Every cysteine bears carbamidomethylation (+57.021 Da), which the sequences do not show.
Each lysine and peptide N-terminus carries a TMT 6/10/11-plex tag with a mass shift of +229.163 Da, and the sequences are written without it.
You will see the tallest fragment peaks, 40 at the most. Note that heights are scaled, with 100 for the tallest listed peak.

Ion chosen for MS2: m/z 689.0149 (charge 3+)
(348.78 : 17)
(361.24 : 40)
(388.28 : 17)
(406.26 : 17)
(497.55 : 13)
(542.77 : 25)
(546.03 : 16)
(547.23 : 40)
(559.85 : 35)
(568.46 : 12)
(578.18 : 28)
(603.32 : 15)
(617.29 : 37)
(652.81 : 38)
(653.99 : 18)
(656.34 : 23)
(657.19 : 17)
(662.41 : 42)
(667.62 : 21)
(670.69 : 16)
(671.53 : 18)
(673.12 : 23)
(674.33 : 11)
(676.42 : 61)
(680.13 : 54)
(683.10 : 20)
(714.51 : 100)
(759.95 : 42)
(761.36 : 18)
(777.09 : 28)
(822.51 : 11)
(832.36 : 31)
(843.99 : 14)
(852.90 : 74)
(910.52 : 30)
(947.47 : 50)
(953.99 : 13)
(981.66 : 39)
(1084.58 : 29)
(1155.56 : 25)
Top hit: SAPTQPVAHDAVDGEWR (confidence 99%)
Modifications: only the fixed ones
Molecular formula: C87[13C]4H138N25[15N]O29
Error: +0.1 ppm
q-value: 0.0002
Stretches of unproven order: S1-A2, P3-Q5, P6-V7, G14-E15, W16-R17
Matched peaks: 361.24 y2, 388.28 b2, 542.77 y9^2, 547.23 y4, 559.85 b9^2, 568.46 b4-18, 617.29 b10^2, 652.81 b11^2, 662.41 y5, 676.42 y12^2, 683.10 precursor-18^3, 714.51 b5, 759.95 b13^2, 761.36 y6, 832.36 y7, 843.99 b15-18^2, 852.90 b15^2, 910.52 b7, 947.47 y8, 981.66 b8, 1084.58 y9, 1155.56 y10

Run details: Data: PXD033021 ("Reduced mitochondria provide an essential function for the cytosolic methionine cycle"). Biological source: Paratrimastix pyriformis. Experimental condition: material: cells; tmt channels: differential centrifugation subcellular fractions (LOPIT). Enzyme used for proteolysis: trypsin. The instrument was Orbitrap Fusion, and the fragmentation method was CID. The fragment scans are low resolution (about ±0.5 m/z).